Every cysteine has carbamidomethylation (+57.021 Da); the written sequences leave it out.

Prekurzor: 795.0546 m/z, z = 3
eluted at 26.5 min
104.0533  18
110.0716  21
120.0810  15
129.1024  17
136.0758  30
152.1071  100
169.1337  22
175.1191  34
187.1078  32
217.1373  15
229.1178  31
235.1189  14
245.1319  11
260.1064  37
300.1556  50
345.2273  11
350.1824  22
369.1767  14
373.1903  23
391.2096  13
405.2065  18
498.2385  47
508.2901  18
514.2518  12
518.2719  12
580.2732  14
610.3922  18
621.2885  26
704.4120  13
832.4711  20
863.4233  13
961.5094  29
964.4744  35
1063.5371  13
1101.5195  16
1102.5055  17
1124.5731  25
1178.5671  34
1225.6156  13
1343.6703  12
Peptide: DVFRPGHADYTYEQK[+68.0262]YGLR
How sure: firm, 99%
Modified residues: crotonylation on K15 | Chemical formula: C109H155N29O32 | Share of listed intensity explained: 40% | Cleavages seen: 11 of 18 | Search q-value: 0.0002 | Protein's organism: Escherichia coli | Order taken from the database: D1-R4, P5-H7, A8-D9, G17-L18
Labelled peaks: {"b9++": 498.24, "y1": 175.12, "a2": 187.11, "Y immonium": 136.08, "y7": 961.51, "b11-H2O++": 621.29, "y8": 1124.57, "H immonium": 110.07, "y6": 832.47, "b7++": 405.21, "y4": 508.29, "F immonium": 120.08, "b8-NH3": 863.42, "y9": 1225.62, "y5": 704.41, "b4": 518.27, "y3": 345.23}

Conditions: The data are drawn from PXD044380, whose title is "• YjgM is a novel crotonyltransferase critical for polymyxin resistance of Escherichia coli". Species: Escherichia coli. The study asks whether lysine crotonylation occurs in Escherichia coli and how the crotonyltransferase YjgM affects polymyxin resistance through crotonylation of PmrA. Crotonylated peptides were enriched from whole-cell protein digests and analysed by LC-MS/MS. Only one wild-type run is deposited here. Sample details: material: whole-cell protein; genotype: wild type; extract: crotonyl-lysine peptide enrichment. The peptides come from proteins digested with trypsin. The fragmentation method was HCD, and the measurements were made on Q Exactive.